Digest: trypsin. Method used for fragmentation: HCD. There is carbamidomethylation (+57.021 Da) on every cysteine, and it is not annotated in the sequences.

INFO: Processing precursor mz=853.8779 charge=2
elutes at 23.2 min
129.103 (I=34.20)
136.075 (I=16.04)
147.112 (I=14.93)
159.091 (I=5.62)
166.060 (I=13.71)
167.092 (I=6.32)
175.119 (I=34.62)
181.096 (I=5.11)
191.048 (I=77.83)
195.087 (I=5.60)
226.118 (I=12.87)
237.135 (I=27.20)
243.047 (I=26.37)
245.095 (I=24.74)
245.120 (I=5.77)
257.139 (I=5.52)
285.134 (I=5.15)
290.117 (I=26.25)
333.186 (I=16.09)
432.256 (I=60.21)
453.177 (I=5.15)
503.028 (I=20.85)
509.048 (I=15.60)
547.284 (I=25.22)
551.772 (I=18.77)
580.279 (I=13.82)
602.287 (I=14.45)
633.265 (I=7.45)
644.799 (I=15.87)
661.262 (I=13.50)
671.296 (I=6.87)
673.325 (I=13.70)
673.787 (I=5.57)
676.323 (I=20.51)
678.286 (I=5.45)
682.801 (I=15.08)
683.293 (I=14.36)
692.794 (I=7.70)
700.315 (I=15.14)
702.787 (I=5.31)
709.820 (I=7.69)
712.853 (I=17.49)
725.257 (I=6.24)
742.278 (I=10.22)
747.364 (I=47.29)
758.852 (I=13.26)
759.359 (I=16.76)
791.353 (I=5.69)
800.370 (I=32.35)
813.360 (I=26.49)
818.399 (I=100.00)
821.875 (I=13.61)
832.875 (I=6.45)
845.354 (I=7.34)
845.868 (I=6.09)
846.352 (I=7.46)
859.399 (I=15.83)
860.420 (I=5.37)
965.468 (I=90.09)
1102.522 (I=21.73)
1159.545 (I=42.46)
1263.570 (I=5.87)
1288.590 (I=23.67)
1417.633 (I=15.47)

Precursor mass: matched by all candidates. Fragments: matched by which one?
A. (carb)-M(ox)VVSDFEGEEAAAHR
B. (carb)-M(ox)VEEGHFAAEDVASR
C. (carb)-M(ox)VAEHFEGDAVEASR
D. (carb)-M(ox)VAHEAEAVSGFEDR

Answer: B
The b and y ion matches total 5 for A, 19 for B, 7 for C and 5 for D.

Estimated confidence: 0.99
Explained peaks: 175.119 (y1), 333.186 (y3), 432.256 (y4), 547.284 (y5), 676.323 (y6), 747.364 (y7), 818.399 (y8), 965.468 (y9), 1102.522 (y10), 551.772 (y10 2+), 1159.545 (y11), 580.279 (y11 2+), 1288.590 (y12), 644.799 (y12 2+), 1417.633 (y13), 758.852 (y14 2+), 191.048 (b1), 290.117 (b2), 742.278 (b6), 245.120 (y2-NH3), 700.315 (y13-H2O 2+), 226.118 (b2-CH4SO), 678.286 (b6-CH4SO), 821.875 (precursor-CH4SO 2+), 845.354 (precursor-NH3 2+), 167.092 (internal GH-CO), 195.087 (internal GH), 257.139 (internal HF-CO), 285.134 (internal HF), 759.359 (y14 2+ isotope)